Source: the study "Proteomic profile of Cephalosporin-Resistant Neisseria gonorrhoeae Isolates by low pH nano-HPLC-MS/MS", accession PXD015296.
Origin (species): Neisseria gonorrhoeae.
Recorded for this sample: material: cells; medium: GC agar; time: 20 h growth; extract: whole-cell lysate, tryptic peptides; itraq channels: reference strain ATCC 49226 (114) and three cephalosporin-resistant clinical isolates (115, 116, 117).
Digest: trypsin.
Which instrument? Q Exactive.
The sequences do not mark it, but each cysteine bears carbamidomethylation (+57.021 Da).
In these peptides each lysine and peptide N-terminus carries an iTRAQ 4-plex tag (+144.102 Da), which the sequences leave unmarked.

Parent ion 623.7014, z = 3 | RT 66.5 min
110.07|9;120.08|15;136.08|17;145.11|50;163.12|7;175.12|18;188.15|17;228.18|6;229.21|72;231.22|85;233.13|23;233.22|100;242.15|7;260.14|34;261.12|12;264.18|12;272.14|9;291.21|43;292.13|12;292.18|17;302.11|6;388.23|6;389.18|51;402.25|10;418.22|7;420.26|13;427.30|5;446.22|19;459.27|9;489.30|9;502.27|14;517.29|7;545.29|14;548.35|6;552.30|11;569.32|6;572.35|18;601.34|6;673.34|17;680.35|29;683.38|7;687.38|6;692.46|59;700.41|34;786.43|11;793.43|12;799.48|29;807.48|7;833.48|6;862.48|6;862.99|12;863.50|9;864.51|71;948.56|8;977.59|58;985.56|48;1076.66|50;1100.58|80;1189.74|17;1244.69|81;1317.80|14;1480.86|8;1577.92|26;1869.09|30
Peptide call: FPYQIVIGDKEK
Chance of being right: 99%
Modifications: only the fixed ones
Molecular formula: C80[13C]9H141N18[15N]3O22
Precursor mass error: +2.7 ppm
Intensity explained: 42%
Bond coverage: 11 of 11
Species: Neisseria gonorrhoeae
Order not shown by the fragments: none
Annotation: y5 = 864.51 | y3 = 692.46 | y6 = 977.59 | PYQ internal = 389.18 | whole tag = 145.11 | y7 = 1076.66 | y1 = 291.21 | parent = 1869.09 | b4 = 680.35 | y11 = 1577.92 | b1 = 292.18 | imm Y = 136.08 | y8 = 1189.74 | imm F = 120.08 | PYQI internal = 502.27 | y9 = 1317.80 | y2 = 420.26 | a1 = 264.18 | b3 = 552.30 | y2-18 = 402.25 | y6(2+) = 489.30 | y10 = 1480.86 | y4 = 807.48 | PYQIV internal = 601.34
Further peaks fit a co-eluting peptide: DWVQLAVNR, charge 2, m/z 622.85; its peaks: y1 = 175.12 | y3 = 388.23 | b2 = 446.22 | y4 = 459.27 | b3 = 545.29 | y5 = 572.35 | b4 = 673.34 | y6 = 700.41 | y7 = 799.48 | y8 = 985.56